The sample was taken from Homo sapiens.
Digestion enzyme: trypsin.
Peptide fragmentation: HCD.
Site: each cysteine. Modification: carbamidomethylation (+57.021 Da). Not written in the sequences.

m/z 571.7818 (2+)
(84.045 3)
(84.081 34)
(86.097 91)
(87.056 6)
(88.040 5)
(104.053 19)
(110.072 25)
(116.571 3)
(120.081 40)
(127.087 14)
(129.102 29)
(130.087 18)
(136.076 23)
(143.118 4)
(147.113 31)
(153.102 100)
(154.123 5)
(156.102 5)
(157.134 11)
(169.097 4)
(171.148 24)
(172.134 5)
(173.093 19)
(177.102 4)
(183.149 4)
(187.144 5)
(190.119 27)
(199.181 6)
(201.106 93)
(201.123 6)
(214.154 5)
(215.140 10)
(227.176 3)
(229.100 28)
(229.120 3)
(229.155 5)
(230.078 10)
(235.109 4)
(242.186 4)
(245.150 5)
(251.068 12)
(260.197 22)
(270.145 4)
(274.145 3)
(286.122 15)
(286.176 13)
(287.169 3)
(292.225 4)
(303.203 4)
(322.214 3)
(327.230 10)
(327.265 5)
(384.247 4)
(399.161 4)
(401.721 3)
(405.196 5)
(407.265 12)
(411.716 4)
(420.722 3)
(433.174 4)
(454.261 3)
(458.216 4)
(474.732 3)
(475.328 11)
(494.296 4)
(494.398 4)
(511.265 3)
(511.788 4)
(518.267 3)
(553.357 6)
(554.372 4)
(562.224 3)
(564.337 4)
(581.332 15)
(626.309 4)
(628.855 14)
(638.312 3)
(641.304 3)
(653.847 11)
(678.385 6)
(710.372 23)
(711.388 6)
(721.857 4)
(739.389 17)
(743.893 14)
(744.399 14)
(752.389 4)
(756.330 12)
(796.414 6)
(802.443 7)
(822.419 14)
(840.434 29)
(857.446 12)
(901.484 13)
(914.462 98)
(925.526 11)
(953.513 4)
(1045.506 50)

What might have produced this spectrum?
#1 PMGFESSFLK, 0.99

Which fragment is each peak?
ion	m/z
imm. E-H2O	84.045
imm. K-NH3	84.081
imm. L/I	86.097
imm. M	104.053
imm. F	120.081
y1-H2O	129.102
y1-NH3	130.087
y1	147.113
a2	201.106
b2	229.100
int SF	235.109
y2-H2O	242.186
y2	260.197
b3	286.122
y3	407.265
y4	494.296
y5	581.332
y6	710.372
y7	857.446
y8	914.462
y9	1045.506